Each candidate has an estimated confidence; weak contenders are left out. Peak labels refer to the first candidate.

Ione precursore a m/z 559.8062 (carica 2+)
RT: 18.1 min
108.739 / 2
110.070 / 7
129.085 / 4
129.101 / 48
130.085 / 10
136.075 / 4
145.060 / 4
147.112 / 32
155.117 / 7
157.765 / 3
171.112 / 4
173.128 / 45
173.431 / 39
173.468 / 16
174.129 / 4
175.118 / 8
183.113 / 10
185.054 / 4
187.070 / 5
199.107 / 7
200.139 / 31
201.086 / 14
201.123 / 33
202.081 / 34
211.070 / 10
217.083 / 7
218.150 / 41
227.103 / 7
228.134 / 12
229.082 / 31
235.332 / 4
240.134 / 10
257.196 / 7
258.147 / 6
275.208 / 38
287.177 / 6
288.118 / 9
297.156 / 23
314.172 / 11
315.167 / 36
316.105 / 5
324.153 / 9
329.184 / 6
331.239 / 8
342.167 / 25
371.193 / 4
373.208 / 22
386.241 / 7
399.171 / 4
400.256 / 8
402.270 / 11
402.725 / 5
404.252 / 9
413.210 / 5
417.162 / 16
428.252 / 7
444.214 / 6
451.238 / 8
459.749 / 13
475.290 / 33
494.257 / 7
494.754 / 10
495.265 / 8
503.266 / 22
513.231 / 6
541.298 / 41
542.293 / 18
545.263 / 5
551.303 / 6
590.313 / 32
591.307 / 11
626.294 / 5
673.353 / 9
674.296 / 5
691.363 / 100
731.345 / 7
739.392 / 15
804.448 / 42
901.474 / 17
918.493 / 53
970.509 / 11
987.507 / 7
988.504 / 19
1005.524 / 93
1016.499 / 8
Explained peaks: {"y1": 147.112, "y2": 275.208, "y3": 404.252, "y4": 475.290, "y5": 590.313, "y6": 691.363, "y7": 804.448, "y7^2": 402.725, "y8": 918.493, "y8^2": 459.749, "y9": 1005.524, "y9^2": 503.266, "b2": 201.123, "b3": 315.167, "b4": 428.252, "y1-18": 129.101, "y1-17": 130.085, "y2-18": 257.196, "y3-18": 386.241, "y6-18": 673.353, "y8-17": 901.474, "y8-17^2": 451.238, "y9-18": 987.507, "y9-17": 988.504, "y9-18^2": 494.257, "y9-17^2": 494.754, "b2-18": 183.113, "b3-18": 297.156, "a2": 173.128, "a4": 400.256, "internal DA": 187.070, "internal NL-28": 200.139, "internal AE": 201.086, "internal SN": 202.081, "internal TD": 217.083, "internal NL": 228.134, "internal EK-18": 240.134, "internal EK": 258.147, "internal TDA": 288.118, "internal NLT": 329.184, "internal TDAE": 417.162}
Suggested sequence: ISNLTDAEKK [99%]
Formula: C47H83N13O18; Monoisotopic mass: 1117.5979 Da; Precursor error: -0.0 ppm; Bonds covered: 9 of 9; Protein: threonine ammonia-lyase (ilvA, D5RDB3); Organism: Fusobacterium nucleatum; Order not shown by the fragments: none

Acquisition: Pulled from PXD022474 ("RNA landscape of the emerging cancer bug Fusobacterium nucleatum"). organism=Fusobacterium nucleatum subsp. nucleatum ATCC 23726. The sample: strain: ATCC 23726. The proteins were cleaved with trypsin. Instrument used: Orbitrap Fusion. Fragmentation used: HCD.